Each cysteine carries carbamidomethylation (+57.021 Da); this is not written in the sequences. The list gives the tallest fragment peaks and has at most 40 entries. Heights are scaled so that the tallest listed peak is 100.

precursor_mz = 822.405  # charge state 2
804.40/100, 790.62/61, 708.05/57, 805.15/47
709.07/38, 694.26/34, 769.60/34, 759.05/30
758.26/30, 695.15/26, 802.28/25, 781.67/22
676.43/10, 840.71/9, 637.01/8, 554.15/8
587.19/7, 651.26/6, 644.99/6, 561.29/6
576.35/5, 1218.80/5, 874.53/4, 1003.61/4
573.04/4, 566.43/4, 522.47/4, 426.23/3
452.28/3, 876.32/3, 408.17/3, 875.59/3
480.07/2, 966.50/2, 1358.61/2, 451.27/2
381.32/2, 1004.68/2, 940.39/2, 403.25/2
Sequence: (fo)-HM(ox)ISQEGIKETQAK (confidence 35%)
Peak identities:
408.17 b3-H2O
426.23 b3
566.43 y10(2+)
576.35 y5
874.53 y8
875.59 y8+i
940.39 b8
1003.61 y9
1004.68 y9+i
1218.80 y11

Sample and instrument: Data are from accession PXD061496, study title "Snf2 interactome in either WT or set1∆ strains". organism=Saccharomyces cerevisiae. Recorded for this sample: material: Snf2-GFP affinity purification; extract: GFP nanobody pull-down, in-gel trypsin digest. Protein cleavage by trypsin. Run on Orbitrap Fusion. Fragment tolerance: 0.5 m/z.